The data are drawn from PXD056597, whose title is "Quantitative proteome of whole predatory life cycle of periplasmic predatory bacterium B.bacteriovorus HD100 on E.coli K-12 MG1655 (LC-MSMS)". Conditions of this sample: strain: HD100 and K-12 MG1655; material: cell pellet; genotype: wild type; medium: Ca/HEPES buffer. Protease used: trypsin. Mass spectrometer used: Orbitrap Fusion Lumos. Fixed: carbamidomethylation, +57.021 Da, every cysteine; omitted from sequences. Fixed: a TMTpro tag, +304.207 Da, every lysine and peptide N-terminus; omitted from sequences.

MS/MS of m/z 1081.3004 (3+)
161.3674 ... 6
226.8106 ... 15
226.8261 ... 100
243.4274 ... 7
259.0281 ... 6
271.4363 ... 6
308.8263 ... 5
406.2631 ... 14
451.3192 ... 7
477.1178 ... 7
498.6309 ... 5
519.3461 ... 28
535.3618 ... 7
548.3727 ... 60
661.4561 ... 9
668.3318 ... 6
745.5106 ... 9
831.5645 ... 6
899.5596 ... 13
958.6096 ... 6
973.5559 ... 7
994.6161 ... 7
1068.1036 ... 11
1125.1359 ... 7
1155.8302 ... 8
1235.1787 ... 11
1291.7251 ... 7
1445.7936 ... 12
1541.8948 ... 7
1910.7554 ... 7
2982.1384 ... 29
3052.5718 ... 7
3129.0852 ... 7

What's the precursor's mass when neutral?
The neutral mass is 3240.879 Da, from (m/z − 1.00728) × 3.

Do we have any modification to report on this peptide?
Nope.

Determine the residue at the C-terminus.
It is lysine (K).

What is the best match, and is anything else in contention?
TLPVEEPLFDQKELYGIIPK (high, 99%)

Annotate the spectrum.
451.3192	y1
548.3727	y2
661.4561	y3
831.5645	y5
994.6161	y6
406.2631	b1
519.3461	b2
973.5559	b6
1445.7936	b10
1068.1036	b13^2+